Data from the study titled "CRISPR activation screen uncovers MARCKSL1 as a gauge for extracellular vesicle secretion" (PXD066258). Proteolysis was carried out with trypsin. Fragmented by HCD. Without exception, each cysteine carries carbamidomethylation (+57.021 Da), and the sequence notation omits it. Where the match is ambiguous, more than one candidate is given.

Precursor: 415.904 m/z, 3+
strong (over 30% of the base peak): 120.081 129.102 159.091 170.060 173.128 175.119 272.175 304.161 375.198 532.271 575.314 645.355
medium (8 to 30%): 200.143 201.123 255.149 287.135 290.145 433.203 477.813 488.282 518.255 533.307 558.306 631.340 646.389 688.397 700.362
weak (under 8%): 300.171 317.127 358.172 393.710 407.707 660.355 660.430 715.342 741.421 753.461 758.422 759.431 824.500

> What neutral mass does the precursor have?
1244.690 Da, which is the difference m/z − 1.00728 multiplied by 3.

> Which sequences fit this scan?
LKNMALSIAER
Reliability: secure, 99%
Other contenders: none in contention

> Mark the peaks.
175.119 y1, 287.135 y2-NH3, 304.161 y2, 317.127 int(NMA), 358.172 y3-NH3, 375.198 y3, 488.282 y4, 558.306 b5, 575.314 y5, 688.397 y6, 741.421 y7-H2O, 758.422 b7, 759.431 y7

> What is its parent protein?
Nuclear pore complex protein Nup93 (NUP93, Q8N1F7), residues 663 to 673.

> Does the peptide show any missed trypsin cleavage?
Cleavage did not occur after K2; the total is 1.